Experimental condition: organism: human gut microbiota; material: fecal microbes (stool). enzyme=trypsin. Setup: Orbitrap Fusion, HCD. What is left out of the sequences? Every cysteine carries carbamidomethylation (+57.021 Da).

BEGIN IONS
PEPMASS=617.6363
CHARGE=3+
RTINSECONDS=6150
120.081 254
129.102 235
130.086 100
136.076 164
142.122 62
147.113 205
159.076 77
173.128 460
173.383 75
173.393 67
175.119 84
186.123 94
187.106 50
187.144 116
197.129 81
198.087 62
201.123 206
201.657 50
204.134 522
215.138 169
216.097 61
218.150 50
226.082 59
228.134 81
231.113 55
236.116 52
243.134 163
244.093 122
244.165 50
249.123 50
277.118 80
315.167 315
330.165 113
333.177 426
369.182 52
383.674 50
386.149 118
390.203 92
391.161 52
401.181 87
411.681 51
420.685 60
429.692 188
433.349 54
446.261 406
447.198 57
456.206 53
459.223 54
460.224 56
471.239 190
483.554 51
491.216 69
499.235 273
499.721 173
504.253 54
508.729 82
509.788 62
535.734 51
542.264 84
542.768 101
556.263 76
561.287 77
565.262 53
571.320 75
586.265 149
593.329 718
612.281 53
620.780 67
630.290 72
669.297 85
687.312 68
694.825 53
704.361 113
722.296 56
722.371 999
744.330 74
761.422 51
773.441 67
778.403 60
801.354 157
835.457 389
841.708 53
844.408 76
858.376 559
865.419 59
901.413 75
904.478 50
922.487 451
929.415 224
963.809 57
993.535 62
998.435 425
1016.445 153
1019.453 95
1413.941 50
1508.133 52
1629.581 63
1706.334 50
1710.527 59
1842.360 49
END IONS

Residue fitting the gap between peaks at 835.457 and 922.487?
A gap of 87.030 fits serine (S), residue mass 87.032.

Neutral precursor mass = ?
M = (m/z − 1.00728) × 3 = 1849.887 Da.

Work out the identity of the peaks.
147.113: y1 +K; 204.134: y2 +G; 333.177: y3 +E; 446.261: y4 +L; 593.329: y5 +F; 722.371: y6 +E; 835.457: y7 +L; 922.487: y8 +S; 386.149: b3 +M[+15.9949]TH; 499.235: b4 +I; 586.265: b5 +S; 687.312: b6 +T; 744.330: b7 +G; 801.354: b8 +G; 401.181: b8++; 858.376: b9 +G; 429.692: b9++; 929.415: b10 +A; 1016.445: b11 +S; 508.729: b11++; 129.102: y1-H2O; 130.086: y1-NH3; 186.123: y2-H2O; 187.106: y2-NH3; 315.167: y3-H2O; 704.361: y6-H2O; 904.478: y8-H2O; 669.297: b6-H2O; 420.685: b9-H2O++; 865.419: b10-CH4SO; 456.206: b10-H2O++; 998.435: b11-H2O; 499.721: b11-H2O++; 556.263: b12-H2O++; 620.780: b13-H2O++; 471.239: a4; 901.413: a10; 159.076: int(TG); 173.128: int(IS-CO); 198.087: int(TGG-H2O); 201.123: int(IS); 215.138: int(LE-CO); 216.097: int(TGG); 243.134: int(LE); 249.123: int(EF-CO); 277.118: int(EF); 330.165: int(SLE); 390.203: int(LEF); 120.081: imm F

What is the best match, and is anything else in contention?
M[+15.9949]THISTGGGASLEFLEGK
P(correct): 0.99

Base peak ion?
The ion y6 gives the peak at m/z 722.371; it corresponds to the last 6 residues (EFLEGK), charge 1+.